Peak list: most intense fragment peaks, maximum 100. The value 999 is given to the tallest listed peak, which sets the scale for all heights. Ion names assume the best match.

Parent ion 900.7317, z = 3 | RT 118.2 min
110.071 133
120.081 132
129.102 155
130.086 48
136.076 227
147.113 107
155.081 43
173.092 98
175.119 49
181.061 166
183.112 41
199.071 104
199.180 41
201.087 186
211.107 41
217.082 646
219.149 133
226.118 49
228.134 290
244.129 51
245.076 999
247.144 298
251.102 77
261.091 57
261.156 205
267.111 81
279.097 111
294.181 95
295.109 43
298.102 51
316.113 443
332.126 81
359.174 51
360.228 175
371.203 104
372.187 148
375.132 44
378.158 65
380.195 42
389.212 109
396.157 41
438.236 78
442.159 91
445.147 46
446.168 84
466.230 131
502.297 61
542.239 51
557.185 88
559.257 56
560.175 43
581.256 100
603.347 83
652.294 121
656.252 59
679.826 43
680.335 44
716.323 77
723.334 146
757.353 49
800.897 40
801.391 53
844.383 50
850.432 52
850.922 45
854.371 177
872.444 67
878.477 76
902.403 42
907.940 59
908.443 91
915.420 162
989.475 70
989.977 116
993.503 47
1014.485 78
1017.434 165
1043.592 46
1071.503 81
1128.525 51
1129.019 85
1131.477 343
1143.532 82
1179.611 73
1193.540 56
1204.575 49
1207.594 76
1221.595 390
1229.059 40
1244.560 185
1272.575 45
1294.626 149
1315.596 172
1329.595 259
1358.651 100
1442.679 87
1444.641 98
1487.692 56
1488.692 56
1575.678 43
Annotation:
m/z 110.071: H immonium
m/z 120.081: F immonium
m/z 129.102: y1-H2O
m/z 130.086: y1-NH3
m/z 136.076: Y immonium
m/z 147.113: y1
m/z 217.082: a2
m/z 244.129: y2-NH3
m/z 245.076: b2
m/z 261.156: y2
m/z 298.102: b3-H2O
m/z 316.113: b3
m/z 371.203: y3-H2O
m/z 372.187: y3-NH3
m/z 380.195: internal IEH
m/z 389.212: y3
m/z 442.159: internal DYY
m/z 502.297: y4
m/z 557.185: internal DYYD
m/z 603.347: y5
m/z 679.826: y11++
m/z 800.897: y13++
m/z 801.391: y13++ isotope
m/z 850.432: y14++
m/z 878.477: y7
m/z 907.940: y15++
m/z 908.443: y15++ isotope
m/z 989.475: y16++
m/z 989.977: y16++ isotope
m/z 993.503: y8
m/z 1128.525: y18++
m/z 1129.019: y18++ isotope
m/z 1204.575: y10-NH3
m/z 1221.595: y10
m/z 1358.651: y11
m/z 1487.692: y12
m/z 1488.692: y12 isotope
Proposed peptide: DEAEDYYDVIEHPMDFQTIQNK
Est. probability: 99%
Modifications: none | Elemental formula: C118H170N28O43S | Monoisotopic mass: 2699.1697 Da | Mass error: +1.3 ppm | Matched intensity: 46% | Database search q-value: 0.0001 | Taxon: Mus musculus

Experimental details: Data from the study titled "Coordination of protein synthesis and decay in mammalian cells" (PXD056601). Sample from Mus musculus. Proteolysis: trypsin. Instrument and fragmentation method: Orbitrap Exploris 480, HCD.